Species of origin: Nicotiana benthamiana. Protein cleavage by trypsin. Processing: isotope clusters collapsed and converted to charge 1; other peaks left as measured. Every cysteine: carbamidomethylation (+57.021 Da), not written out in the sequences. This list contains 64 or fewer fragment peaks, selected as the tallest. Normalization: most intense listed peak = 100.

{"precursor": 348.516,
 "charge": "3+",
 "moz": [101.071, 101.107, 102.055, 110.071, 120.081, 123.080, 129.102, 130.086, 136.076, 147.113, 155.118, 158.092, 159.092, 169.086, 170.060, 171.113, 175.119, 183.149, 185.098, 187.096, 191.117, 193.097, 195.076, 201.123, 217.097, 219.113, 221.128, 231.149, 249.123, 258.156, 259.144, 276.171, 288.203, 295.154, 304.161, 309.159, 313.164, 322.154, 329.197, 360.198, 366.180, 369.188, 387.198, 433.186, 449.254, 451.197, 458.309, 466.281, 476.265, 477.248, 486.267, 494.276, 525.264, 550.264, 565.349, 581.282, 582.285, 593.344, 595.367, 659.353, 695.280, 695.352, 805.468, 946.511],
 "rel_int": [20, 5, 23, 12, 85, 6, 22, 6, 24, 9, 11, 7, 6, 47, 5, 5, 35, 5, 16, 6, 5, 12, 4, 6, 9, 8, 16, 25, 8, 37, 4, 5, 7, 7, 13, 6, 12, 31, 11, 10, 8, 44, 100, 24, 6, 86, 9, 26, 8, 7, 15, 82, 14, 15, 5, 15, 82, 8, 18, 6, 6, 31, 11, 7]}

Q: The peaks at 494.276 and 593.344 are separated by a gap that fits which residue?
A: For a gap of 99.068, the match is valine (V), with residue mass 99.068.

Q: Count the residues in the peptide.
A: 8 residues.

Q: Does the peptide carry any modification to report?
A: Yes. To report: oxidation on M7.

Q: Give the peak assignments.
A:
- a1, 101.107
- immonium E, 102.055
- immonium F, 120.081
- y1-17, 158.092
- y1, 175.119
- y3-18^2, 217.097
- y2-64, 258.156
- b2-17, 259.144
- b2, 276.171
- y2, 322.154
- b3-18, 329.197
- internal FAF, 366.180
- y3-64, 387.198
- y3-18, 433.186
- y3, 451.197
- a4, 466.281
- b4-18, 476.265
- b4-17, 477.248
- y4-64, 486.267
- b4, 494.276
- y4, 550.264
- a5, 565.349
- b5, 593.344

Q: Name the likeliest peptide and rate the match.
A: KFAFVEM[Oxidation]R (0.99)

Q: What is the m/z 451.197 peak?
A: Peak m/z 451.197 -> y3: the last 3 residues (EMR), charge 1+.

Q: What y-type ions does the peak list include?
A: y1, y2, y3 and y4.